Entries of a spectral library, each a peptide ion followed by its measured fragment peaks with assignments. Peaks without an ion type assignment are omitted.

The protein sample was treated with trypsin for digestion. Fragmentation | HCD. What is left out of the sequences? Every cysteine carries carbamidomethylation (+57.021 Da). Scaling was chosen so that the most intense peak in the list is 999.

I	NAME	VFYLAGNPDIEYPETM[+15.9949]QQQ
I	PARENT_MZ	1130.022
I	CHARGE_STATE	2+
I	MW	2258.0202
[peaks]
101.071(91) = imm Q
120.081(80) = imm F
130.050(78) = y1-NH3
136.076(245) = imm Y
147.077(256) = y1
213.088(116) = int(PD)
219.149(106) = a2
247.145(366) = b2
249.090(112) = int(TM[+15.9949])
257.125(362) = y2-H2O
258.108(254) = y2-NH3
275.135(183) = y2
276.101(116) = int(M[+15.9949]Q)
293.114(84) = int(EY)
311.138(125) = int(FY)
326.171(85) = int(PDI)
377.148(88) = int(TM[+15.9949]Q)
385.183(201) = y3-H2O
386.166(135) = y3-NH3
403.193(105) = y3
404.159(86) = int(M[+15.9949]QQ)
410.207(363) = b3
424.222(84) = int(FYL)
475.186(140) = int(PETM[+15.9949])
505.208(100) = int(TM[+15.9949]QQ)
523.295(115) = b4
550.224(118) = y4
594.332(127) = b5
603.243(254) = int(PETM[+15.9949]Q)
618.276(115) = int(PDIEY)
634.255(80) = y5-NH3
651.272(89) = y5
731.301(264) = int(PETM[+15.9949]QQ)
737.399(82) = a7
748.369(235) = b7-NH3
765.394(200) = b7
813.373(254) = y7-CH4SO
859.360(100) = y7-H2O
860.344(193) = y7-NH3
877.374(999) = y7
976.435(114) = y8-CH4SO
1023.415(88) = y8-NH3
1040.438(315) = y8
//
Conf.: confident, 99%